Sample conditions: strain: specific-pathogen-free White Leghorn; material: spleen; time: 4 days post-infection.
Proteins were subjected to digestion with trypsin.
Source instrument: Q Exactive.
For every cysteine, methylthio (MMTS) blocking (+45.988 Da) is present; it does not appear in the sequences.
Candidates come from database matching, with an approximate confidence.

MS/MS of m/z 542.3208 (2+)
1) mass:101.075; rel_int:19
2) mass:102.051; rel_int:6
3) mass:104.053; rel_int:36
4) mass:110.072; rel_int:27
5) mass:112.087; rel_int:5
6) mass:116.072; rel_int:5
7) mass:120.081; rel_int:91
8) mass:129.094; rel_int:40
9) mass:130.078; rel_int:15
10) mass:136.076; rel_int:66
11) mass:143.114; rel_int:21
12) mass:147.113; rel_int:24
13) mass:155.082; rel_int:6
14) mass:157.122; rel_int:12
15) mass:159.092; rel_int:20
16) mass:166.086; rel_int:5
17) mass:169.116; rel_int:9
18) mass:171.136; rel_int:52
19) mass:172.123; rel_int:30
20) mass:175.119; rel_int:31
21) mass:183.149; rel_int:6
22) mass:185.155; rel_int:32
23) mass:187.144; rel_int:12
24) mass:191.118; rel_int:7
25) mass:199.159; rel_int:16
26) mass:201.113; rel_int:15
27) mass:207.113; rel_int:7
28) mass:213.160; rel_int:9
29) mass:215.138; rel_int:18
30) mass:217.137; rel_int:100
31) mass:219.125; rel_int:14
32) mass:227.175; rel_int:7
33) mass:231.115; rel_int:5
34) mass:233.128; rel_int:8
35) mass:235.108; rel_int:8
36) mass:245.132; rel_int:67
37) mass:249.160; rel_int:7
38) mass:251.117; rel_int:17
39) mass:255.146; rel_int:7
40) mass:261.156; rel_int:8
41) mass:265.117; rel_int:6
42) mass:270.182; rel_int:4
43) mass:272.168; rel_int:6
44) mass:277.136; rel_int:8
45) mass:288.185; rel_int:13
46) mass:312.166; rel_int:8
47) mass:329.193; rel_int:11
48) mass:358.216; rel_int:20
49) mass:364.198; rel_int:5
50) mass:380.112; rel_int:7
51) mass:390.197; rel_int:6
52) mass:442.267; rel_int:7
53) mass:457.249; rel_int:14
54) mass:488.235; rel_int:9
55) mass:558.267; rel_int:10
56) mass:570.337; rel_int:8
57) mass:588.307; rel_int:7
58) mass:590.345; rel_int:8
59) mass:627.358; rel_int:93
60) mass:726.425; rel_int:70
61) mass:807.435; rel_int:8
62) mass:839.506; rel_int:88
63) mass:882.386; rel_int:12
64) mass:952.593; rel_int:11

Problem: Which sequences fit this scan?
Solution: MLLVGIQGPR
Estimated probability: 99%
Other candidates: none found

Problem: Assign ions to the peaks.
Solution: 104.053 Imm-M; 112.087 Imm-R-NH3; 155.082 GP internal; 175.119 y1; 213.160 LV internal; 217.137 a2; 227.175 LL internal; 245.132 b2; 255.146 y2-NH3; 270.182 LVG internal; 272.168 y2; 312.166 y3-NH3; 329.193 y3; 358.216 b3; 457.249 y4; 570.337 y5; 627.358 y6; 726.425 y7; 839.506 y8; 952.593 y9

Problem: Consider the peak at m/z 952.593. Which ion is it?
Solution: The peak at m/z 952.593 is assigned to y9, which represents the last 9 residues (LLVGIQGPR), charge 1+.